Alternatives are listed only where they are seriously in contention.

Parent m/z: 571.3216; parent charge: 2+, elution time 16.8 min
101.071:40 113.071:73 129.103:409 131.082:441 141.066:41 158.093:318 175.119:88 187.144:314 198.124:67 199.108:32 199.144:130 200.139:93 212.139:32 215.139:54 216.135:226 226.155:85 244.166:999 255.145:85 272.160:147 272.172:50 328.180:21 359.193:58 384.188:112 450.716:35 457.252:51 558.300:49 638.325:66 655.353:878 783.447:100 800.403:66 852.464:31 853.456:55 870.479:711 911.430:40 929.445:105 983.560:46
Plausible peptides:
  [+57.0215]-TISKPTGQPR | 0.85
Theoretical neutral mass: 1140.6251 Da | Bonds covered: 8 of 9 | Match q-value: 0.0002 | Observed mass: 1140.629 Da | Order taken from the database: G7-Q8
Assignments:
101.071 40 imm Q
113.071 73 ?
129.103 409 ?
131.082 441 a1
141.066 41 ?
158.093 318 y1-NH3
175.119 88 y1
187.144 314 ?
198.124 67 int SK-H2O
199.108 32 int PT
199.144 130 ?
200.139 93 ?
212.139 32 ?
215.139 54 ?
216.135 226 int SK
226.155 85 int KP
244.166 999 a2
255.145 85 y2-NH3
272.160 147 b2
272.172 50 y2
328.180 21 y6²⁺
359.193 58 b3
384.188 112 int PTGQ
450.716 35 ?
457.252 51 y4
558.300 49 y5
638.325 66 y6-NH3
655.353 878 y6
783.447 100 y7
800.403 66 ?
852.464 31 b8-H2O
853.456 55 ?
870.479 711 ?
911.430 40 ?
929.445 105 ?
983.560 46 y9

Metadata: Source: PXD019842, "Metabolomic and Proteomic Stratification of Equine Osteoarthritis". The sample under study is from Equus caballus. Sample details: material: synovial fluid; extract: native (no depletion). Digestion of the proteins employed trypsin. The spectra were recorded on Q Exactive.